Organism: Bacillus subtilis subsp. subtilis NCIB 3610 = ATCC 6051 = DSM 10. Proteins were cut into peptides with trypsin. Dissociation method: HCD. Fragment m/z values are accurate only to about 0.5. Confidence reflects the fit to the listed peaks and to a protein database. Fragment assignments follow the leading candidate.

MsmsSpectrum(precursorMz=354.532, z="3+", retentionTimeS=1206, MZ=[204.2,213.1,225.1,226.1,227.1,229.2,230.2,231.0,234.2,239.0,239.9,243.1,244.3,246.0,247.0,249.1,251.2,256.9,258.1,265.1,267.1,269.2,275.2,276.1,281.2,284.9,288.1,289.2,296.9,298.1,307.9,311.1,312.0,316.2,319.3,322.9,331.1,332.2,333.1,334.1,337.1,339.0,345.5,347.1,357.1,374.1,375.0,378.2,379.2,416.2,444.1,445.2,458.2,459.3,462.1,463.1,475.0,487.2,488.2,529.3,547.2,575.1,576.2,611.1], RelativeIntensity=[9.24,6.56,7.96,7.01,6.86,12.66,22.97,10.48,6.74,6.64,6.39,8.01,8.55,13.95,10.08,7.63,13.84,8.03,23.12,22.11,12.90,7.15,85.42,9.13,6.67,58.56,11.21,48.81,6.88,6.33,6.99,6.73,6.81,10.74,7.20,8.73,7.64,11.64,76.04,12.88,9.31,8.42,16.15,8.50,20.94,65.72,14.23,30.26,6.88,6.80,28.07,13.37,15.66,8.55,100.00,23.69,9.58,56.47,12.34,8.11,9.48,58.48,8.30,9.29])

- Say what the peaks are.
  462.1  y4+
275.2  b2+
333.1  y3+
374.1  b3+
575.1  y5+
487.2  b4+
444.1  b8++ or y4-H2O+
463.1  y4+ isotope
375.0  b3+ isotope
246.0  y2+
488.2  b4+ isotope
288.1  y5++
244.3  b4++
576.2  y5+ isotope

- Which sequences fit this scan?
  HHVLLESAR (confidence 0.99)

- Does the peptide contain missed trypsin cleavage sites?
  Count: 0.